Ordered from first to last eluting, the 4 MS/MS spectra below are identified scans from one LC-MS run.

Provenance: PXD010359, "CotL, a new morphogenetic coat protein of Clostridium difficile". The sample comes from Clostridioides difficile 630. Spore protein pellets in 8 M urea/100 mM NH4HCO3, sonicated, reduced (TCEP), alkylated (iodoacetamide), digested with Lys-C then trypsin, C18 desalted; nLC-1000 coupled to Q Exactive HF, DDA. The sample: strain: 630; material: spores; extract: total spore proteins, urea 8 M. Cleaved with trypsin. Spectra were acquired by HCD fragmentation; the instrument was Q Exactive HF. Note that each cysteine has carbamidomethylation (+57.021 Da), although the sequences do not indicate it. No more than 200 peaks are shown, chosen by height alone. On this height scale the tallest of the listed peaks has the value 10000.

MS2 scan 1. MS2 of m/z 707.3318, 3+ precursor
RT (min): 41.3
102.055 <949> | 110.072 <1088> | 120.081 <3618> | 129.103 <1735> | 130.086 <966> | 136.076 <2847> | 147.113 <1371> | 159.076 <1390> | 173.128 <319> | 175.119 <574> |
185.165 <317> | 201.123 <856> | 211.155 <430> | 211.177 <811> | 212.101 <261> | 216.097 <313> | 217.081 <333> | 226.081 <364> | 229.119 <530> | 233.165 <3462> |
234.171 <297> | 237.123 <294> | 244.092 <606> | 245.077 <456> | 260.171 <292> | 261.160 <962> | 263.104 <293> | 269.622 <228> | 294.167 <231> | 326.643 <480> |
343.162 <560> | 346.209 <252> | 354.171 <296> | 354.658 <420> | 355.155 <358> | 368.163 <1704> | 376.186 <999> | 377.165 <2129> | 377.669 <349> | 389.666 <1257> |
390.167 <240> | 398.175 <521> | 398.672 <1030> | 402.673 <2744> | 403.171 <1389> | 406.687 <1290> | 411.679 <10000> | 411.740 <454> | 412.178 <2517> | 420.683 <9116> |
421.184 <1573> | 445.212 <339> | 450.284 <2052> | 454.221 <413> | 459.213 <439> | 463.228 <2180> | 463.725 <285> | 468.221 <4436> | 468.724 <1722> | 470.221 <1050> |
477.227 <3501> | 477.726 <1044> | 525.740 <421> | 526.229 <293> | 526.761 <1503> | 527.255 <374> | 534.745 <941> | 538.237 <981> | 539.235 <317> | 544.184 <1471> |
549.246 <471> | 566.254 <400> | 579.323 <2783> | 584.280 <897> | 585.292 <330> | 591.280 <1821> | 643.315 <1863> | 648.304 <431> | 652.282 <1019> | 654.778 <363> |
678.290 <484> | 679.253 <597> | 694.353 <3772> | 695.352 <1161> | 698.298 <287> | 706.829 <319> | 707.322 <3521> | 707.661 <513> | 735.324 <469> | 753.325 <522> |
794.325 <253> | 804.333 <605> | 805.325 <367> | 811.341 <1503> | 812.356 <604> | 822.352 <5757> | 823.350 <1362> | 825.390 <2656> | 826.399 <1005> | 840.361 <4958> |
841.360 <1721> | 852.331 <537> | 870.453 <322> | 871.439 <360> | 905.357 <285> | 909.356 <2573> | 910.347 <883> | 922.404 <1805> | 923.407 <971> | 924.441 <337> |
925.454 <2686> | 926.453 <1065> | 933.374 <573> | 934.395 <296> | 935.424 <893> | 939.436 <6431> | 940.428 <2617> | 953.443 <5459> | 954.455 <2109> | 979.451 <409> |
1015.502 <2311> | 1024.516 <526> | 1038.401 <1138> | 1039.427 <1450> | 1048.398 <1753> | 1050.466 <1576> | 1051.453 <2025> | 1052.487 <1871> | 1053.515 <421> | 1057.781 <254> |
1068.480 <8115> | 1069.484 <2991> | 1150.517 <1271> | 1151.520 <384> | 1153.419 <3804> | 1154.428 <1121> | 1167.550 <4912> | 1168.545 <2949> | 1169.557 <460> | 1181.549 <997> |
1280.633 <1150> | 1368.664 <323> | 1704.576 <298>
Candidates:
#1 HREDNTSIVENMDEFRK	confident, 99%
Molecular formula: C87H138N28O32S
Error: -0.8 ppm
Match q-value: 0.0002
Measured neutral mass: 2118.974 Da
Marked peaks: immonium E at 102.06 | immonium H at 110.07 | immonium F at 120.08 | y1-H2O at 129.10 | y1-NH3 at 130.09 | y1 at 147.11 | int. SI-CO at 173.13 | int. SI at 201.12 | int. NT at 216.10 | int. ED-CO at 217.08 | int. EN-H2O at 226.08 | int. VE at 229.12 | int. EN at 244.09 | int. ED at 245.08 | b4++ at 269.62 | b2 at 294.17 | b5++ at 326.64 | int. VEN at 343.16 | b6-H2O++ at 368.16 | b6++ at 377.17 | b6++ M+1 at 377.67 | b7-H2O++ at 411.68 | b7-H2O++ M+1 at 412.18 | b7++ at 420.68 | b7++ M+1 at 421.18 | y3 at 450.28 | b8-H2O++ at 468.22 | b8-H2O++ M+1 at 468.72 | y7++ at 470.22 | b8++ at 477.23 | b8++ M+1 at 477.73 | y8-H2O++ at 525.74 | y8-NH3++ at 526.23 | b9++ at 526.76 | y8++ at 534.75 | b4 at 538.24 | b4 M+1 at 539.24 | y4 at 579.32 | y9++ at 584.28 | b10++ at 591.28 | b11++ at 648.30 | b5 at 652.28 | y5 at 694.35 | y5 M+1 at 695.35 | b6-H2O at 735.32 | b6 at 753.33 | b7-H2O at 822.35 | b7-H2O M+1 at 823.35 | y6 at 825.39 | y6 M+1 at 826.40 | b7 at 840.36 | b7 M+1 at 841.36 | y7-NH3 at 922.40 | y7-NH3 M+1 at 923.41 | a8 at 925.45 | a8 M+1 at 926.45 | b8-H2O at 935.42 | y7 at 939.44 | b8 at 953.44 | b8 M+1 at 954.46 | y8-H2O at 1050.47 | y8-NH3 at 1051.45 | y8 at 1068.48 | y8 M+1 at 1069.48 | y9-NH3 at 1150.52 | y9-NH3 M+1 at 1151.52 | y9 at 1167.55 | y9 M+1 at 1168.55 | y9 M+2 at 1169.56 | b10 at 1181.55 | y10 at 1280.63

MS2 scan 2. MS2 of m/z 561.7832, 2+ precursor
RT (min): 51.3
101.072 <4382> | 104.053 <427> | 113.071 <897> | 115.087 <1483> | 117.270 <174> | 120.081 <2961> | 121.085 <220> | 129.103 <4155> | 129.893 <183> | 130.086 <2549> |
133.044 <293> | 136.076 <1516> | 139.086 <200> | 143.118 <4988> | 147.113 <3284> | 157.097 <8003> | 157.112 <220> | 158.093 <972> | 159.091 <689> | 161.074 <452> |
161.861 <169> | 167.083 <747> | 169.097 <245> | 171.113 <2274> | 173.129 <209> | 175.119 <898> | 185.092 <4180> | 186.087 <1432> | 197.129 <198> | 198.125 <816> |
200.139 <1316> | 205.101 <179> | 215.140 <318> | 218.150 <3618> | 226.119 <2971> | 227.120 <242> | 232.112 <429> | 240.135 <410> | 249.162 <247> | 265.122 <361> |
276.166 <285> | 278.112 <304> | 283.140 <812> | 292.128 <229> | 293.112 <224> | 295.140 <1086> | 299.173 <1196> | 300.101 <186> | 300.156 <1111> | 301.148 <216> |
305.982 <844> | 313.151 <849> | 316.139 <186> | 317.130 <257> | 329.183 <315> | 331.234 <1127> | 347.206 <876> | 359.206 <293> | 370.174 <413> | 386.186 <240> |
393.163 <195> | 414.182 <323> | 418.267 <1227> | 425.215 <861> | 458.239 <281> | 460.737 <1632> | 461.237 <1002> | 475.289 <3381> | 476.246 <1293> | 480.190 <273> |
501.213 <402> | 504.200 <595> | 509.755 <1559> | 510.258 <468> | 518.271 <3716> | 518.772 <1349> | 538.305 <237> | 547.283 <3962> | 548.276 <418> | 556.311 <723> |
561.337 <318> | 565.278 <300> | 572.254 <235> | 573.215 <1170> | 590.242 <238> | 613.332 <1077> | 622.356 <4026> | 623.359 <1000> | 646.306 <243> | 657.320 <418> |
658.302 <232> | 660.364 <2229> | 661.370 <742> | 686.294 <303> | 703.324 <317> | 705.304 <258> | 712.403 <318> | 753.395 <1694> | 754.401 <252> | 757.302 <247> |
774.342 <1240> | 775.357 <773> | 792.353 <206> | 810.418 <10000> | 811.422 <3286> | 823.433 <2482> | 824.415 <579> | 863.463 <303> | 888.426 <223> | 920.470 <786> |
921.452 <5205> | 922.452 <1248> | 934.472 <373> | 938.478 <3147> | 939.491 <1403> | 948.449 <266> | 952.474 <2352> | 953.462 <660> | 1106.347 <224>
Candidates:
#1 SPQGMFGSIAK	confident, 99%
Molecular formula: C49H79N13O15S
Error: -1.9 ppm
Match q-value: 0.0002
Measured neutral mass: 1121.552 Da
Marked peaks: immonium Q at 101.07 | immonium M at 104.05 | immonium F at 120.08 | immonium F M+1 at 121.09 | y1-H2O at 129.10 | y1-NH3 at 130.09 | y1 at 147.11 | a2 at 157.10 | int. QG-CO at 158.09 | b2-H2O at 167.08 | b2 at 185.09 | int. QG at 186.09 | int. PQ-CO at 198.13 | y2-H2O at 200.14 | y2 at 218.15 | int. PQ at 226.12 | int. PQ M+1 at 227.12 | int. PQG at 283.14 | int. FGS at 292.13 | b3-H2O at 295.14 | b3 at 313.15 | int. QGM at 317.13 | int. GSIA at 329.18 | y3 at 331.23 | b4 at 370.17 | int. GMFG at 393.16 | int. PQGM at 414.18 | y4 at 418.27 | y9-H2O++ at 460.74 | y9-H2O++ M+1 at 461.24 | y5 at 475.29 | b5 at 501.21 | y10-NH3++ at 509.76 | y10-NH3++ M+1 at 510.26 | y10++ at 518.27 | y10++ M+1 at 518.77 | y6 at 622.36 | y6 M+1 at 623.36 | b7 at 705.30 | y7 at 753.40 | y7 M+1 at 754.40 | y8 at 810.42 | y8 M+1 at 811.42 | y9-H2O at 920.47 | y9-NH3 at 921.45 | y9-NH3 M+1 at 922.45 | y9 at 938.48

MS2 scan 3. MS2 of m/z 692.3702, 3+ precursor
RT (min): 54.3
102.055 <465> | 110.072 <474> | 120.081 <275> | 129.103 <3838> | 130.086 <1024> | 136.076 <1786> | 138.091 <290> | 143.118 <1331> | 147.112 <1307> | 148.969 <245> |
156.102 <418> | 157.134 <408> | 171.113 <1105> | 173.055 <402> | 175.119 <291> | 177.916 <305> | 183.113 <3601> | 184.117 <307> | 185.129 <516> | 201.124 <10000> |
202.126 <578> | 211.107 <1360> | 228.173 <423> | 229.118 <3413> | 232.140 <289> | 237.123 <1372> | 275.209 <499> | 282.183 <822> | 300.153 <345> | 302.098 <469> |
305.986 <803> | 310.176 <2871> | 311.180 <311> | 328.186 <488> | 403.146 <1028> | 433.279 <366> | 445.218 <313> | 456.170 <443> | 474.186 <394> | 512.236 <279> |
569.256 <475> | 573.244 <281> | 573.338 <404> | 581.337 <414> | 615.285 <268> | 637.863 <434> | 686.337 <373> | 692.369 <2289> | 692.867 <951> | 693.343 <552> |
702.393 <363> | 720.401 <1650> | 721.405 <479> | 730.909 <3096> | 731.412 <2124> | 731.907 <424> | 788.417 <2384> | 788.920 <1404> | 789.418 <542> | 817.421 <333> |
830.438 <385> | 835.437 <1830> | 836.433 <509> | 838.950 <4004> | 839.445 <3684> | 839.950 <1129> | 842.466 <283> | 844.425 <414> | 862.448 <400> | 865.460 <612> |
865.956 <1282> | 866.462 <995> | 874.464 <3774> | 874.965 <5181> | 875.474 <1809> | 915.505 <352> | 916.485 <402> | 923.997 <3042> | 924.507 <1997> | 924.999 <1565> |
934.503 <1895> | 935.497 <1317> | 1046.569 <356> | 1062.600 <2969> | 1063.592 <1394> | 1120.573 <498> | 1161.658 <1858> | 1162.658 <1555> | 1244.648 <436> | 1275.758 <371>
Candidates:
#1 EVVATDGEIVKVDTWGTKK	confident, 99%
Molecular formula: C92H151N23O31
Error: -2.8 ppm
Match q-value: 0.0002
Measured neutral mass: 2074.089 Da
Marked peaks: a1 at 102.06 | y1-H2O at 129.10 | y1-NH3 at 130.09 | int. VA-CO at 143.12 | y1 at 147.11 | int. VA at 171.11 | int. DG at 173.06 | a2 at 201.12 | a2 M+1 at 202.13 | b2-H2O at 211.11 | int. VK at 228.17 | b2 at 229.12 | y2 at 275.21 | int. GEI at 300.15 | int. DGE at 302.10 | y5++ at 310.18 | b3 at 328.19 | int. TDGE at 403.15 | y4 at 433.28 | y10++ at 581.34 | parent+++ at 692.37 | y12++ at 702.39 | y6 at 720.40 | y6 M+1 at 721.41 | y13++ at 730.91 | y13++ M+1 at 731.41 | y13++ M+2 at 731.91 | y14++ at 788.42 | y14++ M+1 at 788.92 | y14++ M+2 at 789.42 | y7-H2O at 817.42 | y15-NH3++ at 830.44 | y7 at 835.44 | y7 M+1 at 836.43 | y15++ at 838.95 | y15++ M+1 at 839.45 | y15++ M+2 at 839.95 | y16-H2O++ at 865.46 | y16-NH3++ at 865.96 | y16-NH3++ M+1 at 866.46 | y16++ at 874.46 | y16++ M+1 at 874.97 | y16++ M+2 at 875.47 | y8-H2O at 916.49 | y17++ at 924.00 | y17++ M+1 at 924.51 | y8 at 934.50 | y9 at 1062.60 | y10 at 1161.66 | y10 M+1 at 1162.66

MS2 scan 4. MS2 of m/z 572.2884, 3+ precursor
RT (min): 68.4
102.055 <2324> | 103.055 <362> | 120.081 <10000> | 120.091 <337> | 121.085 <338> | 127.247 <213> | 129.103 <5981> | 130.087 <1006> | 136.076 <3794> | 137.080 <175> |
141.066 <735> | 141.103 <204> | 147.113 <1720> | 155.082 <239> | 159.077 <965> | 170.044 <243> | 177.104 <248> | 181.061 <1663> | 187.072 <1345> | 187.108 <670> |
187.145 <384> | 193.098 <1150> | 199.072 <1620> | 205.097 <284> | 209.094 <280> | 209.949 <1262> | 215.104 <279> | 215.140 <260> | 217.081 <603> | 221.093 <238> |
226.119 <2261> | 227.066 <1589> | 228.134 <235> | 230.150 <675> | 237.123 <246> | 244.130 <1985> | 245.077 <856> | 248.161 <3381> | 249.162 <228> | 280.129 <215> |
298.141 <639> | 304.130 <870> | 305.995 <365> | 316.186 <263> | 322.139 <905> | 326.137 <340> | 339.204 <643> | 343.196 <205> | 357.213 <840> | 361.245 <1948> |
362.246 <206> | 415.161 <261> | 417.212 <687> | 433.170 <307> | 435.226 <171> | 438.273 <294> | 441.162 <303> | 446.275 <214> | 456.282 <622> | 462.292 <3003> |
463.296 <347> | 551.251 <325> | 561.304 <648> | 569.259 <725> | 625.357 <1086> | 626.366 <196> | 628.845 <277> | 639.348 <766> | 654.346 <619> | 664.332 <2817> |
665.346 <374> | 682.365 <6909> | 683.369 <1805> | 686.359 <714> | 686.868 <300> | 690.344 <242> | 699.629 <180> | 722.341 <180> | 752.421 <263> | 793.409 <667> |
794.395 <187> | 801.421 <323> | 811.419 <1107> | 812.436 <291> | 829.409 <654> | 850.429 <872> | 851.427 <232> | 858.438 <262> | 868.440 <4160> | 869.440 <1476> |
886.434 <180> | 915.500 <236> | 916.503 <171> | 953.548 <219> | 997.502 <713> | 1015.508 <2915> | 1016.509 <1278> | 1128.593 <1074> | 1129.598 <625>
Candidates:
#1 EDVDKLFGEGYTLTK	confident, 99%
Molecular formula: C77H119N17O27
Error: -1.6 ppm
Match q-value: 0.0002
Measured neutral mass: 1713.843 Da
Marked peaks: a1 at 102.06 | immonium F at 120.08 | immonium F M+1 at 121.09 | y1-H2O at 129.10 | y1-NH3 at 130.09 | immonium Y at 136.08 | immonium Y M+1 at 137.08 | y1 at 147.11 | int. GE-CO at 159.08 | int. FG-CO at 177.10 | int. GE at 187.07 | int. DV-CO at 187.11 | int. TL-CO at 187.15 | int. GY-CO at 193.10 | int. FG at 205.10 | int. DV at 215.10 | int. TL at 215.14 | a2 at 217.08 | int. GY at 221.09 | b2-H2O at 227.07 | y2-H2O at 230.15 | int. DK at 244.13 | b2 at 245.08 | y2 at 248.16 | y2 M+1 at 249.16 | int. GYT-H2O at 304.13 | int. TLT at 316.19 | int. GYT at 322.14 | b3-H2O at 326.14 | int. VDK at 343.20 | int. DKL at 357.21 | y3 at 361.25 | y3 M+1 at 362.25 | int. GYTL at 435.23 | b4-H2O at 441.16 | int. KLFG at 446.28 | int. VDKL at 456.28 | y4 at 462.29 | y4 M+1 at 463.30 | b5-H2O at 569.26 | y5 at 625.36 | y5 M+1 at 626.37 | y11++ at 628.85 | y6-NH3 at 665.35 | y12++ at 686.36 | y14++ at 793.41 | y7-NH3 at 794.40 | y7 at 811.42 | b7-H2O at 829.41 | y8-H2O at 850.43 | y8-H2O M+1 at 851.43 | y8 at 868.44 | y8 M+1 at 869.44 | b8-H2O at 886.43 | y9-H2O at 997.50 | y9 at 1015.51 | y9 M+1 at 1016.51 | y10 at 1128.59 | y10 M+1 at 1129.60